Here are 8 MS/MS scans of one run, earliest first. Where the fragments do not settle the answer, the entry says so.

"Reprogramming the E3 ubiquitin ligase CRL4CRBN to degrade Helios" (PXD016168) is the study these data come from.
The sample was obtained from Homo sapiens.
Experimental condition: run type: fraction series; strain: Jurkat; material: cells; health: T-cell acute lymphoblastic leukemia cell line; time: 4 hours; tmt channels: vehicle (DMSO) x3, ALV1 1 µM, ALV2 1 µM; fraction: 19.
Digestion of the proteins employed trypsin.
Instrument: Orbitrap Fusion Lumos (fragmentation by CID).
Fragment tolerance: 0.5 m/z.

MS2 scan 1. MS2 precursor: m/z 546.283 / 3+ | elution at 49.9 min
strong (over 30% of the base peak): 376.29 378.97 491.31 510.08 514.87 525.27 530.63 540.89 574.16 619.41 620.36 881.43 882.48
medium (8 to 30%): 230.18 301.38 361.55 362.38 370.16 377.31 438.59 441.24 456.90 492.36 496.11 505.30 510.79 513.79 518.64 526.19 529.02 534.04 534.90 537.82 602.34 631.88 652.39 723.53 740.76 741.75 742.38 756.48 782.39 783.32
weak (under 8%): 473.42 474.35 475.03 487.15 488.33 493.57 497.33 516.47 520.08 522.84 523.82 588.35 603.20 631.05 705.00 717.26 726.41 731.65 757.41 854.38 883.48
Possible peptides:
1) [TMT6plex]-C[Carbamidomethyl]MGFGVHQDK[TMT6plex] (0.99)
Molecular formula: C65[13C]8H115N17[15N]2O19S2; Backbone bonds with an ion: 7 of 9; Source protein: Serine/threonine-protein kinase VRK3 (VRK3, Q8IV63); Protein positions: 244-253; Observed mass: 1635.827 Da
Ion assignments:
378.97  y4++
510.08  b7++
530.63  y7++
619.41  y3+
491.31  y2+
881.43  b6+
376.29  y1+
620.36  y3+ M+1
574.16  b8++
782.39  b5+
441.24  b6++
377.31  y1+ M+1
756.48  y4+
456.90  y6++
602.34  y3-NH3+
757.41  y4+ M+1

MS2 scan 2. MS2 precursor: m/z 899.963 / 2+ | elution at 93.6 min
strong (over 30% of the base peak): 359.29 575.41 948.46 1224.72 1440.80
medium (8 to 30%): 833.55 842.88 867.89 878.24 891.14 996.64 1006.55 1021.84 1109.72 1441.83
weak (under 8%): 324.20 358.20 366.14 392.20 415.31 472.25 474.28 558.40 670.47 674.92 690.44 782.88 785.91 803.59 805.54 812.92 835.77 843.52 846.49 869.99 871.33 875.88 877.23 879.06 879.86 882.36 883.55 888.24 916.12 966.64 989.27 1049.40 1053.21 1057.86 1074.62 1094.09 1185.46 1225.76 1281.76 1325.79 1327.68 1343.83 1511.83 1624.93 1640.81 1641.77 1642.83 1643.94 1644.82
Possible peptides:
1) [TMT6plex]-QGGPTYYIDTN[Deamidated]ALR (0.98)
Molecular formula: C77[13C]4H124N19[15N]O26; Backbone bonds with an ion: 12 of 13; Source protein: Actin-like protein 6A (ACTL6A, O96019); Protein positions: 63-76; Observed mass: 1797.911 Da
Ion assignments:
1224.72  b9+
1440.80  b11+
575.41  y5+
359.29  y3+
1441.83  y13+
833.55  b6+
1109.72  b8+
891.14  p-H2O++
996.64  b7+
1624.93  b13+
966.64  y8+
1327.68  y11+
474.28  y4+
1325.79  b10+
358.20  b1+
1511.83  b12+
670.47  b5+
805.54  a6+
803.59  y7+
1225.76  b9+ M+1
690.44  y6+
415.31  b2+
558.40  y5-NH3+
472.25  b3+

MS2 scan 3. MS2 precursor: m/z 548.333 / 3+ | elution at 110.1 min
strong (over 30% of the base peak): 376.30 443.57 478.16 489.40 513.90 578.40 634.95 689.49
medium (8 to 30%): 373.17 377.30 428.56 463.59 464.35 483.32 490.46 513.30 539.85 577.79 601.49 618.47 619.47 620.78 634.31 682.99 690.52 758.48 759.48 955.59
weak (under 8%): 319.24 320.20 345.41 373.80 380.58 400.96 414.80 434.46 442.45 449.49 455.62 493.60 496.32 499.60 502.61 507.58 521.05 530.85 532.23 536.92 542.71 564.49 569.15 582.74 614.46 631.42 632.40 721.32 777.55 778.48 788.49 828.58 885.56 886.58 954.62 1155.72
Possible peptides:
1) RNVIFQPVAELK[TMT6plex] (0.99)
Molecular formula: C73[13C]4H128N19[15N]O19; Backbone bonds with an ion: 8 of 11; Source protein: ATP-dependent 6-phosphofructokinase, platelet type (PFKP, Q01813); Protein positions: 725-736; Observed mass: 1641.977 Da
Ion assignments:
376.30  y1+
478.16  b8++
443.57  y6++
489.40  y2+
689.49  y4+
618.47  y3+
513.30  b9++
758.48  b6+
377.30  y1+ M+1
577.79  b10++
634.31  b11++
428.56  b7++
601.49  y3-NH3+
483.32  b4+
345.41  y4++
507.58  y7++
788.49  y5+
885.56  y6+
954.62  b8+

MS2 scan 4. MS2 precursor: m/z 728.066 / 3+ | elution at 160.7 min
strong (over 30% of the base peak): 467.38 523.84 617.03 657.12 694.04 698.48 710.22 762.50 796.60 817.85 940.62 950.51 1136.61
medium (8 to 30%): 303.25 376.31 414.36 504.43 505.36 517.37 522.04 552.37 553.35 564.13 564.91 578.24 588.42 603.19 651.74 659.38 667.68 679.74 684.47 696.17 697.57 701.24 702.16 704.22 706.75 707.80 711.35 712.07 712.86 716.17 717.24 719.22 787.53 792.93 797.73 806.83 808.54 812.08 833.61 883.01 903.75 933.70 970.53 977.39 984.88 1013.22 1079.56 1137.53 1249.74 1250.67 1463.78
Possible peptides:
1) [TMT6plex]-LAST[Dehydrated]LVHLGEYQAAVDGAR (0.50)
2) [TMT6plex]-LAS[Dehydrated]TLVHLGEYQAAVDGAR (0.40)
The fragments leave the site open.
Source protein: Clathrin heavy chain 1 (CLTC, Q00610); Protein positions: 1227-1245; Observed mass: 2181.176 Da
Ion assignments (first sequence):
467.38  b7++
1136.61  y11+
796.60  b6+
617.03  b10++
940.62  b16++
523.84  b8++
694.04  y13++
950.51  y9+
762.50  b12++
698.48  b11++
797.73  b6+ M+1
1249.74  y12+
697.57  b5+
659.38  y7+
787.53  y8+
552.37  b9++
1079.56  y10+
303.25  y3+
833.61  b14++
883.01  b15++
933.70  b7+
1137.53  y11+ M+1
588.42  y6+
517.37  y5+
414.36  b2+
1250.67  y12+ M+1

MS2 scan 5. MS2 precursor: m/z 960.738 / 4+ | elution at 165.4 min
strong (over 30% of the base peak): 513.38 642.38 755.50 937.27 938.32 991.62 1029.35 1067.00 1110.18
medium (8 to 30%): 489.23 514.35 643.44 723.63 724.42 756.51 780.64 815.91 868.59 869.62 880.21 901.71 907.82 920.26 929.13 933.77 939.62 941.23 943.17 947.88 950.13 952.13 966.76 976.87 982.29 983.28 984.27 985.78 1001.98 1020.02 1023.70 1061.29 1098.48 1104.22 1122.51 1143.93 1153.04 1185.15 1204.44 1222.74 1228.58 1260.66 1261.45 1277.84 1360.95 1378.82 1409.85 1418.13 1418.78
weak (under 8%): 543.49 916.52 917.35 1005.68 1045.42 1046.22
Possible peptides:
1) [TMT6plex]-TTTWTRPIMQ[Deamidated]LAEDGASGSATNSNNHLIEPQIR (0.70)
Observed mass: 3838.923 Da
Ion assignments:
1110.18  b29+++
513.38  y4+
938.32  b14++
991.62  b26+++
1067.00  b28+++
1029.35  b27+++
755.50  y6+
642.38  y5+
868.59  y7+
514.35  y4+ M+1
869.62  y7+ M+1
756.51  y6+ M+1
815.91  b12++
1153.04  b20++
1418.13  b25++
780.64  b11++
1260.66  b22++
966.76  b15++
643.44  y5+ M+1
1045.42  b17++
1005.68  y8+

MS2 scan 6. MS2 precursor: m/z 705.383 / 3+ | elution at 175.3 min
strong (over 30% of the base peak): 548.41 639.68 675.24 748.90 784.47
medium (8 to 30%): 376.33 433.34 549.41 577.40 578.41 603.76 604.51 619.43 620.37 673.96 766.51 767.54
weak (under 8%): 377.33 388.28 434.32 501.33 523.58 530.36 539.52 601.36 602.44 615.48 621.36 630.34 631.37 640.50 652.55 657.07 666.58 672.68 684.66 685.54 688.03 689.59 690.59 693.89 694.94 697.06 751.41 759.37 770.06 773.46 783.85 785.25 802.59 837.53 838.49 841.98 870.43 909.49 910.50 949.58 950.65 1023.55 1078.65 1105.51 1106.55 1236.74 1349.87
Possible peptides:
1) [TMT6plex]-TFVPQFQEAAFAN[Deamidated]GK[TMT6plex] (0.98)
Molecular formula: C93[13C]8H150N20[15N]2O27; Backbone bonds with an ion: 11 of 14; Source protein: BRISC and BRCA1-A complex member 2 (BABAM2, Q9NXR7); Protein positions: 368-382; Observed mass: 2113.127 Da
Ion assignments:
675.24  b10++
639.68  b9++
548.41  y3+
619.43  y4+
433.34  y2+
577.40  b3+
766.51  y5+
376.33  y1+
620.37  y4+ M+1
767.54  y5+ M+1
603.76  b8++
578.41  b3+ M+1
434.32  y2+ M+1
601.36  y4-H2O+
837.53  y6+
802.59  b5+
377.33  y1+ M+1
949.58  b6+
539.52  b7++
657.07  y10++

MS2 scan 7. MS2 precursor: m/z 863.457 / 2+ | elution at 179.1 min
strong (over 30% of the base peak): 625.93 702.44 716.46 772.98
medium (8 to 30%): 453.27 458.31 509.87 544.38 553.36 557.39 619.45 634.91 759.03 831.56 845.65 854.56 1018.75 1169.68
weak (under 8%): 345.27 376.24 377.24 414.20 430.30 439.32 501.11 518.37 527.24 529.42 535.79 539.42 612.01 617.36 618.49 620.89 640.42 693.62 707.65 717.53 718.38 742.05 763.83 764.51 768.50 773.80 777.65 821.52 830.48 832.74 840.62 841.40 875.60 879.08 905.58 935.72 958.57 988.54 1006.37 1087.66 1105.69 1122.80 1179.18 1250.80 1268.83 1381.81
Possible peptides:
1) [TMT6plex]-DLVPNHLSYYLY (0.99)
Molecular formula: C80[13C]4H121N16[15N]O22; Backbone bonds with an ion: 8 of 11; Source protein: Leucine--tRNA ligase, cytoplasmic (LARS1, Q9P2J5); Protein positions: 676-687; Observed mass: 1724.899 Da
Ion assignments:
716.46  b10++
772.98  b11++
625.93  y10-H2O++ or b9-H2O++
634.91  y10++ or b9++
557.39  b3+
509.87  b7++
1169.68  y9+
553.36  b8++
544.38  b8-H2O++
1018.75  b7+
453.27  b6++
854.56  p-H2O++
458.31  y3+ or b2+
905.58  b6+
768.50  b5+
1105.69  b8+
345.27  b1+
1381.81  y11+
958.57  y7+
1087.66  b8-H2O+
529.42  a3+
539.42  b3-H2O+

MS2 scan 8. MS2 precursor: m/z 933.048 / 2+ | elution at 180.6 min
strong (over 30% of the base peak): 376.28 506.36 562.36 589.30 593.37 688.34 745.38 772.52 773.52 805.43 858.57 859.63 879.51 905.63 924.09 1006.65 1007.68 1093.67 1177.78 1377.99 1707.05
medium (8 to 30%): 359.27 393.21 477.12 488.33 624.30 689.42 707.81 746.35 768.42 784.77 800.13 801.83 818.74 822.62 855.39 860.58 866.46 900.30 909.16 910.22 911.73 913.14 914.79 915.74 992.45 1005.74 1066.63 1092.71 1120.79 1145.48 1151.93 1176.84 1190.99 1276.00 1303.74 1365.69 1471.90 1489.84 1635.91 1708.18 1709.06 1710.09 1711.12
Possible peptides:
1) [TMT6plex]-EETVGIFSPLSVK[TMT6plex] picked at isotope +1 (0.99)
Molecular formula: C80[13C]8H144N16[15N]2O25; Backbone bonds with an ion: 9 of 12; Source protein: E3 ubiquitin-protein ligase SHPRH (SHPRH, Q149N8); Protein positions: 86-98; Observed mass: 1864.081 Da (M+1 peak)
Ion assignments:
859.63  y6+
745.38  b5+
1006.65  y7+
858.57  b6+
376.28  y1+
772.52  y5+
589.30  b3+
688.34  b4+
562.36  y3+
1176.84  y9+
746.35  b5+ M+1
488.33  b2+
1092.71  b8+
359.27  b1+ or y1-NH3+
860.58  y6+ M+1